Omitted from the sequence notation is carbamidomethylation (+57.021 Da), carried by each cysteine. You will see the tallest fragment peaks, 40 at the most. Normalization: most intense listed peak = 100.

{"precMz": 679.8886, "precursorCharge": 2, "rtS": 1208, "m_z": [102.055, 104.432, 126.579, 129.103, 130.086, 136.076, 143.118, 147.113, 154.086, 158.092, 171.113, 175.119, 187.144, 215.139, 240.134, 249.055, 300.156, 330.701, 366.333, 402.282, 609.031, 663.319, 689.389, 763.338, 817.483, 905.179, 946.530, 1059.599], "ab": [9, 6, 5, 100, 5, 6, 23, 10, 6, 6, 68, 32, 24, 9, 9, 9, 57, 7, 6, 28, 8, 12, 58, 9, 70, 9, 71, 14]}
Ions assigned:
  175.119 y1 +R
  402.282 y3 +VK
  689.389 y6 +TAD
  817.483 y7 +K
  946.530 y8 +E
  1059.599 y9 +I
  171.113 b2 +VA
  300.156 b3 +E
  158.092 y1-NH3
  143.118 a2
  102.055 E immonium
Proposed peptides: {"VAEIEKTADVKR": 0.99}
Elemental formula: C58H103N17O20 | Mass error: +4.5 ppm | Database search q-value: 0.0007 | From protein: Large ribosomal subunit protein eL20A (RPL20A, P0CX23) | Location: 126-137

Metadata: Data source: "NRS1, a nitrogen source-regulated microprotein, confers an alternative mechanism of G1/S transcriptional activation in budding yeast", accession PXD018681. Sample organism: Saccharomyces cerevisiae. Sample conditions: strain: S288C (BY4741); material: cells; extract: anti-MYC immunoprecipitate. The digest was prepared with trypsin. Acquired on Q Exactive HF.